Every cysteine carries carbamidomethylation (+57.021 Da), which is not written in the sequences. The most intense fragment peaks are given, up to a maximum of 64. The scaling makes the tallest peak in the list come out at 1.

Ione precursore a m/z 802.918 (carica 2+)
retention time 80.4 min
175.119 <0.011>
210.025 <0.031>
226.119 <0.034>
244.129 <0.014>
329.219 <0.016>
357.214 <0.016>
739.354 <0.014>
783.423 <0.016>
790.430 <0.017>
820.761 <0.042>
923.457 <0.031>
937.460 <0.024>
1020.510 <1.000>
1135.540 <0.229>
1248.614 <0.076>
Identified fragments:
| m/z | ion |
|---|---|
| 175.119 | y1 |
| 923.457 | y9 |
| 1020.510 | y10 |
| 1135.540 | y11 |
| 1248.614 | y12 |
| 244.129 | b3 |
| 357.214 | b4 |
| 226.119 | b3-H2O |
| 329.219 | a4 |
Suggested sequence: ATALLDPSSGTVGPYR
Estimated probability: 90%
Calculated monoisotopic mass: 1603.8206 Da; Cleavages seen: 6 of 15; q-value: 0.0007; Source protein: Uncharacterized protein (CHLRE_09g416800v5, A8J525); Position in protein: 32-47; Neutral mass: 1603.821 Da

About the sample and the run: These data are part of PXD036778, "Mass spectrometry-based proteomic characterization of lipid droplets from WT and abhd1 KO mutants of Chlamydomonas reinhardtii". The sample was taken from Chlamydomonas reinhardtii. Sample conditions: material: isolated lipid droplets; treatment: nitrogen starvation; genotype: abhd1-2 knockout. The peptides result from digestion with trypsin. Recorded on Q Exactive HF.